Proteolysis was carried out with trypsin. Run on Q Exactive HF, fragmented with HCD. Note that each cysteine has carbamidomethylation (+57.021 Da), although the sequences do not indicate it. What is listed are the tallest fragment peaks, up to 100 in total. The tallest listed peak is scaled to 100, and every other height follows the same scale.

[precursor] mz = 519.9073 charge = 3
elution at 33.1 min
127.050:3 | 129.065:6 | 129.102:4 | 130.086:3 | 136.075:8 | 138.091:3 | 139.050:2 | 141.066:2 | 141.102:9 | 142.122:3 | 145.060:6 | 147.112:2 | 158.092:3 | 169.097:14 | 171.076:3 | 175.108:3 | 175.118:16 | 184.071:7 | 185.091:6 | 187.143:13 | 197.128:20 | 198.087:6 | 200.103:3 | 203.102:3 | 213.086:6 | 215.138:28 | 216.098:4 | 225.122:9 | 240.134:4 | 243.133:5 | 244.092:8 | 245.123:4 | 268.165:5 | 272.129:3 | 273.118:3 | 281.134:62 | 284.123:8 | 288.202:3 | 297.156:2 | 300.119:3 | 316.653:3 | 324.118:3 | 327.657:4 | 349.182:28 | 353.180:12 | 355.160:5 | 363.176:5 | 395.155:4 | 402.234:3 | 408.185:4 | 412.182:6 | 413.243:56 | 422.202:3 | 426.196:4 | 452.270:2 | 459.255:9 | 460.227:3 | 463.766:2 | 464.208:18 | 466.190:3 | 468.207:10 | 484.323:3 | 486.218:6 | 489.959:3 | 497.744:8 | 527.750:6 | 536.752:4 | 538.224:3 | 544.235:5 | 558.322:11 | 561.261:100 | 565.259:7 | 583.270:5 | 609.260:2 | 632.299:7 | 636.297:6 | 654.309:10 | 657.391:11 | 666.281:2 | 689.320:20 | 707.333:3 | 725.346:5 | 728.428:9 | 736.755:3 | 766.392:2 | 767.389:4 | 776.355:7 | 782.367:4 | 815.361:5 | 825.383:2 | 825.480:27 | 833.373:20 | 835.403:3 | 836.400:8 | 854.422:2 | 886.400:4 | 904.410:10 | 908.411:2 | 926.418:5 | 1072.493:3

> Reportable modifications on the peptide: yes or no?
No, nothing to report.

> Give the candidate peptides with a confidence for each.
EIQDPAAGSGAPDSSR
Certainty: confident

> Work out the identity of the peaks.
127.050 [int GS-H2O]; 129.065 [int AG]; 141.102 [int PA-CO]; 145.060 [int GS]; 158.092 [y1-NH3]; 169.097 [int PA]; 175.118 [y1]; 185.091 [int DP-CO]; 198.087 [int AGS-H2O]; 200.103 [int AAG]; 213.086 [int DP]; 215.138 [a2]; 216.098 [int AGS]; 225.122 [b2-H2O]; 240.134 [int PAA]; 243.133 [b2]; 244.092 [int QD]; 245.123 [y2-NH3]; 272.129 [y5-H2O++]; 273.118 [int AGSG]; 281.134 [y5++]; 284.123 [int DPA]; 297.156 [int PAAG]; 300.119 [int PDS]; 316.653 [y6++]; 349.182 [y3]; 353.180 [b3-H2O]; 355.160 [int DPAA]; 408.185 [y9-H2O++]; 412.182 [int QDPA]; 464.208 [y4]; 468.207 [b4-H2O]; 486.218 [b4]; 527.750 [y12-H2O++]; 536.752 [y12++]; 544.235 [y5-NH3]; 561.261 [y5]; 565.259 [b5-H2O]; 583.270 [b5]; 632.299 [y6]; 636.297 [b6-H2O]; 654.309 [b6]; 689.320 [y7]; 707.333 [b7-H2O]; 725.346 [b7]; 776.355 [y8]; 782.367 [b8]; 815.361 [y9-H2O]; 833.373 [y9]; 886.400 [y10-H2O]; 904.410 [y10]; 908.411 [b10-H2O]; 926.418 [b10]; 1072.493 [y12]

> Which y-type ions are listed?
y1, y3, y4, y5, y6, y7, y8, y9, y10 and y12.

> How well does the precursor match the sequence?
Error in ppm: -4.2 (calculated m/z 519.9095).

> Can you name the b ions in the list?
b2, b4, b5, b6, b7, b8 and b10.

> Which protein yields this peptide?
Peptidase (NVIE_027700, A0A060HUE1), residues 441 to 456.